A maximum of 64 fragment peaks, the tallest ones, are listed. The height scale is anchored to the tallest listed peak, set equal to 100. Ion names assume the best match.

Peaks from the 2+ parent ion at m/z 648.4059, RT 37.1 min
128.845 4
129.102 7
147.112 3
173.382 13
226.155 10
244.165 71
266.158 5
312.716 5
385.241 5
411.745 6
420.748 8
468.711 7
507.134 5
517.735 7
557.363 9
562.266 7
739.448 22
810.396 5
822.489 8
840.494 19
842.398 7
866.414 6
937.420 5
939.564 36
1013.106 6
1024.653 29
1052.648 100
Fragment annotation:
m/z 129.102: y1-H2O
m/z 147.112: y1
m/z 226.155: y2-H2O
m/z 244.165: y2
m/z 312.716: b6^2+
m/z 411.745: b8-H2O^2+
m/z 420.748: b8^2+
m/z 557.363: y5
m/z 739.448: b7
m/z 822.489: b8-H2O
m/z 840.494: b8
m/z 939.564: b9
m/z 1024.653: a10
m/z 1052.648: b10
Plausible peptides:
  RALAIVDTVLPK (high)
Modified residues: none
Cleavages seen: 6 of 11
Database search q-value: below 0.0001
Source protein: HTH tetR-type domain-containing protein (FEAC_06710, A0A0D8FYN1)
Protein positions: 180-191
Species: Ferrimicrobium acidiphilum
Observed mass: 1294.797 Da
Residues whose order the peaks leave open: R1-V6

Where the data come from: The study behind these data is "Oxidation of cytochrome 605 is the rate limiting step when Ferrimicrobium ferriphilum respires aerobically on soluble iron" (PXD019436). Source species: Ferrimicrobium acidiphilum DSM 19497. The study asks which respiratory proteins let the acidophilic actinobacterium Ferrimicrobium acidiphilum oxidise extracellular ferrous iron, combining in situ absorbance kinetics on intact cells with genomic and proteomic analysis. For the proteome, a single cell pellet was digested and fractionated offline into 12 fractions, each analysed by LC-MS/MS. Conditions of this sample: strain: DSM 19497; material: cells. The proteins underwent trypsin digestion. Instrument and fragmentation method: Orbitrap Fusion, HCD.